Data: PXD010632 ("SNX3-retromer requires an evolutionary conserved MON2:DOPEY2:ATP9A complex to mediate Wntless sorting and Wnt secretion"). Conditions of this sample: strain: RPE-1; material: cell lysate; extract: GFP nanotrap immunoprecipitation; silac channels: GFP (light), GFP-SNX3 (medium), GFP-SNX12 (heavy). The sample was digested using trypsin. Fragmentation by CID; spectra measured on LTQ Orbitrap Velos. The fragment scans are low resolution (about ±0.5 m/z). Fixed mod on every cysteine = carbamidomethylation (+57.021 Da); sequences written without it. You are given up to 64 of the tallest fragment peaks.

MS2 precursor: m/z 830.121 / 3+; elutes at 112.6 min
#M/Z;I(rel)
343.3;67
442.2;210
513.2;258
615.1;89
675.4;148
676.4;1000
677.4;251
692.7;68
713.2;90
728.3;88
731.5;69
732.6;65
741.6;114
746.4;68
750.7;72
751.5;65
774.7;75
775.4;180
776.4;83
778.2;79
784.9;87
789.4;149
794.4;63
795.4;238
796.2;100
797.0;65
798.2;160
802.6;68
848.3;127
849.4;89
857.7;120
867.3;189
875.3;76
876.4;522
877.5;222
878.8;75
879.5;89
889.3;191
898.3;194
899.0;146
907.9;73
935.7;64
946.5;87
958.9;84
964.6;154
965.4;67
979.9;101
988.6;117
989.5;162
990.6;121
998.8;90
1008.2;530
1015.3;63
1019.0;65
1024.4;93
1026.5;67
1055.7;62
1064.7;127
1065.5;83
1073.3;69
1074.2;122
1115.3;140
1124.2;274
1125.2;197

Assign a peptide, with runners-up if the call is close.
{"STATISGLK[+8.0142]PGVDYTITVYAVTGR[+10.0083]": "99%"}

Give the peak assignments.
343.3 -> y3 | 442.2 -> y4 | 513.2 -> y5 | 676.4 -> y6 | 677.4 -> y6 M+1 | 731.5 -> b8 | 741.6 -> b15-H2O^2+ | 775.4 -> y7 | 776.4 -> y7 M+1 | 857.7 -> b17^2+ | 876.4 -> y8 | 877.5 -> y8 M+1 | 879.5 -> y16^2+ | 946.5 -> b10-H2O | 964.6 -> b10 or y18^2+ | 988.6 -> b19^2+ | 989.5 -> y9 | 990.6 -> y9 M+1 | 1008.2 -> y19^2+ | 1055.7 -> y20-H2O^2+ | 1064.7 -> y20^2+ or b21-H2O^2+ | 1115.3 -> y21^2+ or b22-H2O^2+ | 1124.2 -> b22^2+